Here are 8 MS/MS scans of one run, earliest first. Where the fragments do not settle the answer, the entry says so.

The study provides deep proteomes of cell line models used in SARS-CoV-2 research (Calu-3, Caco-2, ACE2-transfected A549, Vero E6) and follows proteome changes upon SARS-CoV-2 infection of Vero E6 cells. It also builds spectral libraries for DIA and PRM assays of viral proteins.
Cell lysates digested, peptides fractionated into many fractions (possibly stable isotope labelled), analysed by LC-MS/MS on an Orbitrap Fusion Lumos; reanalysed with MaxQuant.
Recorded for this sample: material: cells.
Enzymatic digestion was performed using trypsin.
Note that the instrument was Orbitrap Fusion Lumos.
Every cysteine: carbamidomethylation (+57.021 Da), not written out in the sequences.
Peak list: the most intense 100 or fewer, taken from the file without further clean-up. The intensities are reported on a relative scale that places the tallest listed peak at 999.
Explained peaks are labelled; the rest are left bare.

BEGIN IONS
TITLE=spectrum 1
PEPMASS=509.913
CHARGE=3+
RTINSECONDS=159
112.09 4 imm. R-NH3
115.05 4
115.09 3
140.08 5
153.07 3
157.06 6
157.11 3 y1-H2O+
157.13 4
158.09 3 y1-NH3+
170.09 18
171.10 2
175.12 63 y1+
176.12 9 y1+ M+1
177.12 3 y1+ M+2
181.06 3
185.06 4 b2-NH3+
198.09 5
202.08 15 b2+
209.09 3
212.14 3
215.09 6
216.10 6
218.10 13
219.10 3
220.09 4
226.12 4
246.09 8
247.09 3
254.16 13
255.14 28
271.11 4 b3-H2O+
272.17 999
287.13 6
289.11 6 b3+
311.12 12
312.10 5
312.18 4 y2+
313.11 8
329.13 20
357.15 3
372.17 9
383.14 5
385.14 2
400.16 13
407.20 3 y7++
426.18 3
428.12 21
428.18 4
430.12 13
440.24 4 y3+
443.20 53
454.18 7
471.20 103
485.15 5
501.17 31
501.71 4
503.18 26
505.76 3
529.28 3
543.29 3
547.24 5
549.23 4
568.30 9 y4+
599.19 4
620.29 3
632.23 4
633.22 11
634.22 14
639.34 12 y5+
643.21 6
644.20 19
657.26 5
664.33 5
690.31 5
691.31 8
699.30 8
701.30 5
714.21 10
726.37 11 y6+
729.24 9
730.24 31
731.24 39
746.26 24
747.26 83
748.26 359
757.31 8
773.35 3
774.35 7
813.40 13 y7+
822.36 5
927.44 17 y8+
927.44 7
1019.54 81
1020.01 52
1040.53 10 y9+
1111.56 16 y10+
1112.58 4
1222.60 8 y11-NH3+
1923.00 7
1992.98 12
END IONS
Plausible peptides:
* SNSQALNSSAQQHR	good

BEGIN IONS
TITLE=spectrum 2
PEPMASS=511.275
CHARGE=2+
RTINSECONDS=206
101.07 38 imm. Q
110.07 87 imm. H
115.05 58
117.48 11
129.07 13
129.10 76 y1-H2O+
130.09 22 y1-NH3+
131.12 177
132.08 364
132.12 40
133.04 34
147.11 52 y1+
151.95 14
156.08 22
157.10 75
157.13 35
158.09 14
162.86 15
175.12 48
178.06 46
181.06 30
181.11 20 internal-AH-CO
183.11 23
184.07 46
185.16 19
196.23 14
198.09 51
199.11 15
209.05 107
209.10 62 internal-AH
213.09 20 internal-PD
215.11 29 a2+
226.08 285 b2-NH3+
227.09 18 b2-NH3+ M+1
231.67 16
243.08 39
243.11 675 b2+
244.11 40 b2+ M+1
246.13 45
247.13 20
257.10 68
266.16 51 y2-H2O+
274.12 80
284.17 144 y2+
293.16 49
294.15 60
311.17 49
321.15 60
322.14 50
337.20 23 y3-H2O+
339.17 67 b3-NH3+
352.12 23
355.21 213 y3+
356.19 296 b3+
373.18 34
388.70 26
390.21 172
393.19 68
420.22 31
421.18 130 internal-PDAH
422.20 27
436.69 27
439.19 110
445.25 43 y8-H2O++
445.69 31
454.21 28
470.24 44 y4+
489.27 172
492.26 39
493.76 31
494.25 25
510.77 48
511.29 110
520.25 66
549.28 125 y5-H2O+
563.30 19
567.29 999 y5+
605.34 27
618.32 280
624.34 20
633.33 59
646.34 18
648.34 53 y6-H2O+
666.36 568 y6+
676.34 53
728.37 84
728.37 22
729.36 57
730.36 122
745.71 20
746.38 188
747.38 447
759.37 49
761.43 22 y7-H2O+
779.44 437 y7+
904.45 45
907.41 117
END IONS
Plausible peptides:
* NQIVPDAHK	firm

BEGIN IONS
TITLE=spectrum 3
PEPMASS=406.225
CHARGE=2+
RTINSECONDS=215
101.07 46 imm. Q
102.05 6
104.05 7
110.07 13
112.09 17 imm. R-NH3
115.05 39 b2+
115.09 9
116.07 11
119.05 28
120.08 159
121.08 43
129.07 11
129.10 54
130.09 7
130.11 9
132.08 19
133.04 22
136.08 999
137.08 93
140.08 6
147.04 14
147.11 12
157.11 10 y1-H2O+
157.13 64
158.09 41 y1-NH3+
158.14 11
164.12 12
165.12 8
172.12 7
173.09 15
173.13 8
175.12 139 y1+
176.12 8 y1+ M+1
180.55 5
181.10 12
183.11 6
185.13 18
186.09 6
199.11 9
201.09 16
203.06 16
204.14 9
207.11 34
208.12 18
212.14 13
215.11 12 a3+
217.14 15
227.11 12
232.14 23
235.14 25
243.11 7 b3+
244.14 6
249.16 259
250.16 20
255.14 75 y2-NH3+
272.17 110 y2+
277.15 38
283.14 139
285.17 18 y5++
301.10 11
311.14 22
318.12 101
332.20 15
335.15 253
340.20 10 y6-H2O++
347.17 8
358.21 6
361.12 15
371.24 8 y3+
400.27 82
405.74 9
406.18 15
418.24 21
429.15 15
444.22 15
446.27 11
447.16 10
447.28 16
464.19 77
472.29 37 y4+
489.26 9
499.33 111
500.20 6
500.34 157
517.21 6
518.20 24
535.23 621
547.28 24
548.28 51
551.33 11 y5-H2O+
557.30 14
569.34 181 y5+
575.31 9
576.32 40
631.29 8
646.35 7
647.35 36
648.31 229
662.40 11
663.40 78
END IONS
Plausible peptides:
* GGQPTVPR	good

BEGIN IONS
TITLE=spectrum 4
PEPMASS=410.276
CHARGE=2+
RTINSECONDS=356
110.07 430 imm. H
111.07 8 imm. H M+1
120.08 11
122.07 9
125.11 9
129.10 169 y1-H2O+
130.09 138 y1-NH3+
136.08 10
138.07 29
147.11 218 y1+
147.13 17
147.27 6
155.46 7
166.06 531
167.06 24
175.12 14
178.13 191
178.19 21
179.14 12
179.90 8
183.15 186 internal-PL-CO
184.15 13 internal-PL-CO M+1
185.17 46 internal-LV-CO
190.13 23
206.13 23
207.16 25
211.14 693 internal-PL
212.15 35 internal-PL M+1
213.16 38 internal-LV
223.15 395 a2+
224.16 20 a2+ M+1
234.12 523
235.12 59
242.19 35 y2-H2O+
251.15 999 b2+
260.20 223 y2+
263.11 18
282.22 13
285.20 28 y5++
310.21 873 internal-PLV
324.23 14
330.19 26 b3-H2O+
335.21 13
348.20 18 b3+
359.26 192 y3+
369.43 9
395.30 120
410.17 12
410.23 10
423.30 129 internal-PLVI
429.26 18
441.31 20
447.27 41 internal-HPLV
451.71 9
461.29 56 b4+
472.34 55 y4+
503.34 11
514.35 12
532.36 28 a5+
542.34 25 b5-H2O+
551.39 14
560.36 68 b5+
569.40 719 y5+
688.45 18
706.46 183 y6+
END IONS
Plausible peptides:
* LHPLVIK	firm

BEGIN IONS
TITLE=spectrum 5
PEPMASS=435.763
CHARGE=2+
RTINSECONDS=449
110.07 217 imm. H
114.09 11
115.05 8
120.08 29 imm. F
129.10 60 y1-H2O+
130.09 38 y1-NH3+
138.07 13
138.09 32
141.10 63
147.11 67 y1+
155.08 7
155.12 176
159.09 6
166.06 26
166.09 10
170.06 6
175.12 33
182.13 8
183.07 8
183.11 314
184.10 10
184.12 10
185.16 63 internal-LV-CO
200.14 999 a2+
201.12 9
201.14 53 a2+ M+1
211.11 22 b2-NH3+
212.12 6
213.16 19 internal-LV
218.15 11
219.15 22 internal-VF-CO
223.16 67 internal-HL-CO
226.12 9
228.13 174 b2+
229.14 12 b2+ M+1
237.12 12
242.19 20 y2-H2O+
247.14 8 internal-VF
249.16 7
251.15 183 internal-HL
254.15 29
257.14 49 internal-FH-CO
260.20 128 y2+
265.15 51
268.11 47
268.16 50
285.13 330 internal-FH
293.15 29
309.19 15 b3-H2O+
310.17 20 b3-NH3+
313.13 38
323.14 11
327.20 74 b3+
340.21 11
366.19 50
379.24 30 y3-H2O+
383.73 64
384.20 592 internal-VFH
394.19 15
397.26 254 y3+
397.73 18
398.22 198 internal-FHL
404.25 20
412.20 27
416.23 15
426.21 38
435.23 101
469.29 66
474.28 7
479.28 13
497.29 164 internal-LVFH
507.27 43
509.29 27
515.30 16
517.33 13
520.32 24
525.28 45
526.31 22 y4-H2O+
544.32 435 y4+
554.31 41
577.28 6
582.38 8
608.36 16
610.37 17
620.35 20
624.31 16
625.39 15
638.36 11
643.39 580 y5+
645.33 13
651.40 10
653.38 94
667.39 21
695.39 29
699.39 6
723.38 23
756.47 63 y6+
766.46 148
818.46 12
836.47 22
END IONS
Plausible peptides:
* NLVFHLK	firm

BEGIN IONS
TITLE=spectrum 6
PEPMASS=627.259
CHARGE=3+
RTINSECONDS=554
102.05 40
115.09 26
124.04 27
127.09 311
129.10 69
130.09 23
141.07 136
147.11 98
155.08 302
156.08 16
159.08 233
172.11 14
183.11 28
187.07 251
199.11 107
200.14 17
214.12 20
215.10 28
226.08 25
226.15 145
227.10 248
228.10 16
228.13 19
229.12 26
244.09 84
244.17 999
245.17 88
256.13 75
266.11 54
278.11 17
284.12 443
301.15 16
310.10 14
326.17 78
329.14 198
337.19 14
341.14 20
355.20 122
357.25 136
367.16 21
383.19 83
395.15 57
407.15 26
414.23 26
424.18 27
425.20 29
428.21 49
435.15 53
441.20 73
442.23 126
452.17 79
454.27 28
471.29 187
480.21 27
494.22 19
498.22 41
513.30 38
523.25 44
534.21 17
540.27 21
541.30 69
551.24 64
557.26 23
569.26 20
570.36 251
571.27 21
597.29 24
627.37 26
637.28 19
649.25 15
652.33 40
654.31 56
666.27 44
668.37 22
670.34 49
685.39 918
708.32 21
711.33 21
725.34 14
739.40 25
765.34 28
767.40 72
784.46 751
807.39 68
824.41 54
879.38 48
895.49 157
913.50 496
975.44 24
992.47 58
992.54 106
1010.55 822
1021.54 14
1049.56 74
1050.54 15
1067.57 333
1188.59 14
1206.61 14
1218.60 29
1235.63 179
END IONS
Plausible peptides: not identified

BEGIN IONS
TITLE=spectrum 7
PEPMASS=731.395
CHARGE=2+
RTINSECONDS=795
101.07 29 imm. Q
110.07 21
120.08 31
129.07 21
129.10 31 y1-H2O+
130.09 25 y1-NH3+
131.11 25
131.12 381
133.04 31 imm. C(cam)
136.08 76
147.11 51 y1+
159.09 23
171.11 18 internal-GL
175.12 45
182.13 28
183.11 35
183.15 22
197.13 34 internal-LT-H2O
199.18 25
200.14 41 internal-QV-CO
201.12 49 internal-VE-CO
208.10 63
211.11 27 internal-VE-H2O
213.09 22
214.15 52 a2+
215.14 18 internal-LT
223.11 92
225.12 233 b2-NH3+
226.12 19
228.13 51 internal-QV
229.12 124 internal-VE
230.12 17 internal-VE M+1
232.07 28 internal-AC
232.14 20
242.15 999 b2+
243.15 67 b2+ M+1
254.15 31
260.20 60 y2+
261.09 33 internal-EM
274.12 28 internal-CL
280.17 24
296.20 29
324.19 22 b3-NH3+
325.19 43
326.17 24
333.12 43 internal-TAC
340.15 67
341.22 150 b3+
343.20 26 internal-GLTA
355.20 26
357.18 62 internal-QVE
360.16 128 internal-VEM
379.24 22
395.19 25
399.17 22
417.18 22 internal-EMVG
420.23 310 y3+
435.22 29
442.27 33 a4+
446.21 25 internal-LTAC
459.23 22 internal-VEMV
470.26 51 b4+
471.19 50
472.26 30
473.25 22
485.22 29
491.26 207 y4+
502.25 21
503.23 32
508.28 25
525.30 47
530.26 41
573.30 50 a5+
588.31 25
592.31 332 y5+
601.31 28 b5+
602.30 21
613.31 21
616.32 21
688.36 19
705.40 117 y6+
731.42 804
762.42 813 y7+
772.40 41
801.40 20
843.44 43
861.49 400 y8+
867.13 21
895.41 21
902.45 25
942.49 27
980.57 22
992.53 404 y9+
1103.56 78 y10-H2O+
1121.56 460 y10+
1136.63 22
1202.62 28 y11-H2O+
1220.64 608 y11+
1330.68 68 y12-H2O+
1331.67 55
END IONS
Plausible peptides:
* LQVEMVGLTACLK	firm

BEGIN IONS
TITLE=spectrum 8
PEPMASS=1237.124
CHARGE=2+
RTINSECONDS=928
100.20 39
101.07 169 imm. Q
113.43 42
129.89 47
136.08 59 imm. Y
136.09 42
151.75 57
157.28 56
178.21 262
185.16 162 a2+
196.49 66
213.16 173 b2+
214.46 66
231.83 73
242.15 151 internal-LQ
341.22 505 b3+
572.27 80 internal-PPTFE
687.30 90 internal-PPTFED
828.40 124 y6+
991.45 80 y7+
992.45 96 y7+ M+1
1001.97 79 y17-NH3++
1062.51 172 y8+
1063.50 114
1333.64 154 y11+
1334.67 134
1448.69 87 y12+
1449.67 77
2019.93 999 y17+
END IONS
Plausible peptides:
* VLQLPPTFEDTAVAYYQQAYR	good